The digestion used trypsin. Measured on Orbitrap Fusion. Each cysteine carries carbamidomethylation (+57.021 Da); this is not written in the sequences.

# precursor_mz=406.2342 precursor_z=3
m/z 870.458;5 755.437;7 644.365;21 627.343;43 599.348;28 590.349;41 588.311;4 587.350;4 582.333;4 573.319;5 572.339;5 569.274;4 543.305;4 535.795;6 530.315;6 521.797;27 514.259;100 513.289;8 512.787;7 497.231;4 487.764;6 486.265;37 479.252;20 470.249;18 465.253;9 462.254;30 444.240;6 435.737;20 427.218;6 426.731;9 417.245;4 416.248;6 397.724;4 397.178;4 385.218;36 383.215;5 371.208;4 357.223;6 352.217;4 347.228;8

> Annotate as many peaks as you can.
347.228 → y3
462.254 → y4
590.349 → y5
352.217 → y6^2+
385.218 → b3
514.259 → b4
627.343 → b5
755.437 → b6
870.458 → b7
435.737 → b7^2+
479.252 → b8^2+
535.795 → b9^2+
444.240 → y4-H2O
572.339 → y5-H2O
573.319 → y5-NH3
497.231 → b4-NH3
426.731 → b7-H2O^2+
427.218 → b7-NH3^2+
470.249 → b8-H2O^2+
357.223 → a3
486.265 → a4
599.348 → a5

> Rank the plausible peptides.
1. RVEEIKDSIK, probability 99%

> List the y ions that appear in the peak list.
y3, y4, y5 and y6.

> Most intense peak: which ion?
That's b4 at m/z 514.259, in other words the first 4 residues (RVEE), charge 1+.

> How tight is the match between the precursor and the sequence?
A theoretical m/z of 406.2347 puts the error at -1.3 ppm.